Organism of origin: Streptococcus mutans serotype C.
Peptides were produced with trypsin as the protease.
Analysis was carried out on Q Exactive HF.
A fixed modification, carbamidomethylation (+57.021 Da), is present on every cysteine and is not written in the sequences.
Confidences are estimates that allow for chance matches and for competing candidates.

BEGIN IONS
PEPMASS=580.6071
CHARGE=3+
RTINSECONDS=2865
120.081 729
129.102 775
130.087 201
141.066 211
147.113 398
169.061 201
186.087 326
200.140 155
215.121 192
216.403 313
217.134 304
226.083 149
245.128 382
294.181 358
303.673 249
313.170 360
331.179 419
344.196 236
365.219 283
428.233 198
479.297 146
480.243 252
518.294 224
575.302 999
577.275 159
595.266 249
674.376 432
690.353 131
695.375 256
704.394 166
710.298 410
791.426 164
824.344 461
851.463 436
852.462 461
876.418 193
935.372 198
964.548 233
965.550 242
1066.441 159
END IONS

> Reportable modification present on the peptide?
No, there is none to report.

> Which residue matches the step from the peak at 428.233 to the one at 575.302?
Measured gap 147.069 versus residue mass 147.068: a match to phenylalanine (F).

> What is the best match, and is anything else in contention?
KAMPFVNQNDDDAFK
Probability correct: 0.99
Runners-up: none close

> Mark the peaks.
y(1)+ 147.11
y(2)+ 294.18
y(3)+ 365.22
y(4)+ 480.24
y(5)+ 595.27
y(6)+ 710.30
y(7)+ 824.34
y(9)+ 1066.44
b(2)+ 200.14
b(3)+ 331.18
b(4)+ 428.23
b(5)+ 575.30
b(6)+ 674.38
y(1)-H2O+ 129.10
y(1)-NH3+ 130.09
y(8)-NH3+ 935.37
b(3)-H2O+ 313.17
int PF-CO 217.13
int PF 245.13
int PFV 344.20
imm F 120.08
Apparently also in the isolation window: ANLNNM[Oxidation]VIGVSEGFKK (3+, m/z 579.64): b(2)+ 186.09, y(4)+ 479.30, y(6)+ 695.38, y(8)+ 851.46, y(9)+ 964.55